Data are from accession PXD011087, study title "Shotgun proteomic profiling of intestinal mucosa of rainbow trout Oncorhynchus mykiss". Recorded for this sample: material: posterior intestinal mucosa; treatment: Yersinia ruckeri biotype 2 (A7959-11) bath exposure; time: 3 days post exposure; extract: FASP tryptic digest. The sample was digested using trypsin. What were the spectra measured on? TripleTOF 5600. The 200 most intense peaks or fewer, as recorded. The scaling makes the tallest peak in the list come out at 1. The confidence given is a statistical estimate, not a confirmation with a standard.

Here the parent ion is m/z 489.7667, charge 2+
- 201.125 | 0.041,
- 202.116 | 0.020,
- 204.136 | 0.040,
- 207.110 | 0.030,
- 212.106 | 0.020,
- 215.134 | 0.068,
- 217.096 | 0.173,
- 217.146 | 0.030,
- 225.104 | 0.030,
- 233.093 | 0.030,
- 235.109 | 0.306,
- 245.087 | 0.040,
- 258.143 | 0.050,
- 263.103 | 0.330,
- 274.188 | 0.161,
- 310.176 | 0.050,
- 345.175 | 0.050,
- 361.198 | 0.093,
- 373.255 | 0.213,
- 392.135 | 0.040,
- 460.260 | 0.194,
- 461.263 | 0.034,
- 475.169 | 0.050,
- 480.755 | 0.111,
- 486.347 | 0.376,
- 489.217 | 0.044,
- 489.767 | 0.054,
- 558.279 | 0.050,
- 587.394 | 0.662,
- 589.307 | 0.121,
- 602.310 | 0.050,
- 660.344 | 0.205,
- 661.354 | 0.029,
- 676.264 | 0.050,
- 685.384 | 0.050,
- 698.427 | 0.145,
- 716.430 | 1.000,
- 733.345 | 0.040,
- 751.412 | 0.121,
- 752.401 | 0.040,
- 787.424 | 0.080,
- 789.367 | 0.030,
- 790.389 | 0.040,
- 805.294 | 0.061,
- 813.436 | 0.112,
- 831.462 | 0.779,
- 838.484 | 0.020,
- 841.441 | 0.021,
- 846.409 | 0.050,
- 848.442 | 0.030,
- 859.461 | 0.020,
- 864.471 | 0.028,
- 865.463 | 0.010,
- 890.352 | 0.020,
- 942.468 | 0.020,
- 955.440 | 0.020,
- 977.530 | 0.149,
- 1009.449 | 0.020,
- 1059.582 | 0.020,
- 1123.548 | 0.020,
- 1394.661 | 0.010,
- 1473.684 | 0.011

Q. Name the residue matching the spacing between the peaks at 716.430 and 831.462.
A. The spacing comes out at 115.032. That corresponds to aspartate (D), residue mass 115.027.

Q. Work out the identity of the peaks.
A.
| m/z | ion |
|---|---|
| 274.188 | y2 +VR |
| 373.255 | y3 +V |
| 486.347 | y4 +L |
| 587.394 | y5 +T |
| 716.430 | y6 +E |
| 831.462 | y7 +D |
| 263.103 | b2 +FD |
| 698.427 | y6-H2O |
| 813.436 | y7-H2O |
| 245.087 | b2-H2O |
| 235.109 | a2 |
| 480.755 | prec-H2O++ |
| 489.767 | prec++ |

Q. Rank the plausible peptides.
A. FDETLVVR, almost certain

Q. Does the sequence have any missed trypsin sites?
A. No missed cleavages.

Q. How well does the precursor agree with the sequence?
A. The theoretical value, m/z 489.7664, yields a relative error of +0.7 ppm.

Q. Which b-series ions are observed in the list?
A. b2.